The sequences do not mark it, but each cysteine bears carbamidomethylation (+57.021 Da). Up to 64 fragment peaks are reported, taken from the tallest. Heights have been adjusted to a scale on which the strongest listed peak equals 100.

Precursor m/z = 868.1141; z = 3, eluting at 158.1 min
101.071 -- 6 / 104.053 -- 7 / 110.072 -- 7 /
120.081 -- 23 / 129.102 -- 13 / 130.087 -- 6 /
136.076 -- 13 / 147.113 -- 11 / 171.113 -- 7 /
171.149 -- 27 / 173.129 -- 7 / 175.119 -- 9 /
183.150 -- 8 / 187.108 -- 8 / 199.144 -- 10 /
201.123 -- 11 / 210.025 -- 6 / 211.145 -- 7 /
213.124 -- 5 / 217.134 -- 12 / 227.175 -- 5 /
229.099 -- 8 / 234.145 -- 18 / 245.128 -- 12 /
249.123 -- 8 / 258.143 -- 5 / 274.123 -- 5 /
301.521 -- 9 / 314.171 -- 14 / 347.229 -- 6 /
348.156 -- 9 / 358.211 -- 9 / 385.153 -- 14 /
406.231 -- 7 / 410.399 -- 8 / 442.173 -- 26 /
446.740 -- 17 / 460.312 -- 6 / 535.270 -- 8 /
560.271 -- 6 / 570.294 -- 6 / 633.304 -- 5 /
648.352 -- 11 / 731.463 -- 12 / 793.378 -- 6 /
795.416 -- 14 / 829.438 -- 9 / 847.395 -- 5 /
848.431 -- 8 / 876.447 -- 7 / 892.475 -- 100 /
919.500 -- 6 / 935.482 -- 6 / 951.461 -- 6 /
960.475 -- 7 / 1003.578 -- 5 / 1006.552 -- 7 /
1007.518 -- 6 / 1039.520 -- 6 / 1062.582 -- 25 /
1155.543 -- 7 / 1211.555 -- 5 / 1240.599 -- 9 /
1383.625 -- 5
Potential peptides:
* VVDYTTAKEFADSIGIPFLETSAK	fairly confident, 90%
PTMs: none
Elemental formula: C119H184N26O39
Error: -0.4 ppm
Intensity explained: 57%
Bonds covered: 10 of 23
Source protein: Uncharacterized protein (DPMN_097179, A0A9D4LA33)
Measured neutral mass: 2601.320 Da
Residues the ladder does not order: Y4-E9, F10-I14, G15-I16, T21-A23
Annotated peaks: 892.475 (y(8)), 171.149 (a(2)), 1062.582 (y(10)), 120.081 (immonium F), 446.740 (y(8)++), 314.171 (b(3)), 795.416 (y(7)), 136.076 (immonium Y), 129.102 (y(1)-H2O), 217.134 (int. PF-CO), 245.128 (int. PF), 648.352 (y(6)), 201.123 (y(2)-NH3), 147.113 (y(1)), 199.144 (b(2)), 348.156 (int. EFA), 358.211 (int. IPF), 183.150 (int. IP-CO), 535.270 (y(5)), 406.231 (y(4)), 211.145 (int. IP), 171.113 (int. IG), 130.087 (y(1)-NH3), 1007.518 (b(9)), 560.271 (b(5)-H2O), 258.143 (int. KE)

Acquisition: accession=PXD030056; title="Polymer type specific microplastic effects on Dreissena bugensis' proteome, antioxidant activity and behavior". The sample was sourced from Dreissena rostriformis bugensis. Digestive gland lysed in urea/thiourea/CHAPS buffer, sonicated, reduced, alkylated and trypsin-digested in solution; nano-LC on PepMap C18 (50 cm) with 170 min gradient; Q Exactive HF-X data-dependent acquisition, top 15. Conditions of this sample: material: digestive gland. The protease used was trypsin. Instrument for these spectra: Q Exactive HF-X.